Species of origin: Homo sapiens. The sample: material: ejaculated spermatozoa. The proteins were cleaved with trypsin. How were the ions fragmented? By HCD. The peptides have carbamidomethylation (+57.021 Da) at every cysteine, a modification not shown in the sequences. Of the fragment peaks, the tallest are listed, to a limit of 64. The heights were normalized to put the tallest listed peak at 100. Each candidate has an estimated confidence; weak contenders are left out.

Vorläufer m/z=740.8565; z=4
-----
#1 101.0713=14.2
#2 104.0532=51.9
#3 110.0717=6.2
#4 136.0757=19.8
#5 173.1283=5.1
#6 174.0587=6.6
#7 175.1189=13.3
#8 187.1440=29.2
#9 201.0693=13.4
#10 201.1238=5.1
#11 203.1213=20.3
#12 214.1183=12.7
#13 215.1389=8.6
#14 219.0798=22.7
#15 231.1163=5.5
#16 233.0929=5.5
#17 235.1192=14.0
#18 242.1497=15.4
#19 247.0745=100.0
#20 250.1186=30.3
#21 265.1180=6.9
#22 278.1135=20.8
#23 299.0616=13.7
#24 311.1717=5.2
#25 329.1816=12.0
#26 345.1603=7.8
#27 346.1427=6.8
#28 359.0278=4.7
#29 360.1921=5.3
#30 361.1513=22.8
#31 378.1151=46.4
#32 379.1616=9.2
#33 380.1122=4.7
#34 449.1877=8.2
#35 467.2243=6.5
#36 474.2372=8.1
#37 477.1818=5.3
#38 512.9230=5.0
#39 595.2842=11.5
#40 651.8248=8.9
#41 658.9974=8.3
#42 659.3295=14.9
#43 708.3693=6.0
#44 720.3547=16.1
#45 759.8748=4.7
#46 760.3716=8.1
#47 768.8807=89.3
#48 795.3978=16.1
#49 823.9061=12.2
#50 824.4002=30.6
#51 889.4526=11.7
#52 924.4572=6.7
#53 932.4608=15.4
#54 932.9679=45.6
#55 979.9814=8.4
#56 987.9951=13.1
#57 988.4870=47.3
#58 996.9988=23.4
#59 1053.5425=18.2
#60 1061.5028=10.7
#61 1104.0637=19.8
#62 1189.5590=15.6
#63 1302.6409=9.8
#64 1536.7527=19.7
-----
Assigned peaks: [(101.0713, "Imm-Q"), (104.0532, "Imm-M"), (110.0717, "Imm-H"), (136.0757, "Imm-Y"), (173.1283, "internal SL-CO"), (175.1189, "y_1"), (187.1440, "internal TI-CO"), (201.1238, "internal SL"), (203.1213, "internal MV-CO"), (214.1183, "internal VN"), (215.1389, "internal TI"), (219.0798, "a_2"), (231.1163, "internal MV"), (235.1192, "internal PH"), (242.1497, "internal IQ"), (247.0745, "b_2"), (250.1186, "internal NY-CO"), (265.1180, "internal YT"), (278.1135, "internal NY"), (311.1717, "internal IQS-H2O"), (329.1816, "internal IQS"), (345.1603, "internal MVN"), (346.1427, "internal DMV"), (361.1513, "internal NYT-H2O"), (378.1151, "b_3"), (379.1616, "internal NYT"), (449.1877, "a_4"), (467.2243, "y_3"), (477.1818, "b_4"), (512.9230, "y_12^3+"), (595.2842, "y_4"), (651.8248, "y_10^2+"), (708.3693, "y_5"), (720.3547, "y_11^2+"), (759.8748, "y_12-H2O^2+"), (760.3716, "y_12-NH3^2+"), (768.8807, "y_12^2+"), (795.3978, "y_6"), (823.9061, "y_13-H2O^2+"), (824.4002, "y_13-NH3^2+"), (889.4526, "y_14^2+"), (924.4572, "y_15-NH3^2+"), (932.4608, "y_7"), (932.9679, "y_15^2+"), (987.9951, "y_16-H2O^2+"), (988.4870, "y_16-NH3^2+"), (996.9988, "y_16^2+"), (1053.5425, "y_17^2+"), (1061.5028, "y_8"), (1104.0637, "y_18^2+"), (1189.5590, "y_9"), (1302.6409, "y_10"), (1536.7527, "y_12")]
Proposed peptides:
  MDMVNYTIQSLQPHLQEHSIQYER [near certain, 99%]
Monoisotopic mass: 2959.3957 Da
Explained intensity: 91%
Protein match: T-complex protein 11 homolog (TCP11, Q8WWU5)
Location: 204-227
Measured neutral mass: 2959.397 Da
Order taken from the database: M1-D2, N5-Y6, L11-Q12, Y22-E23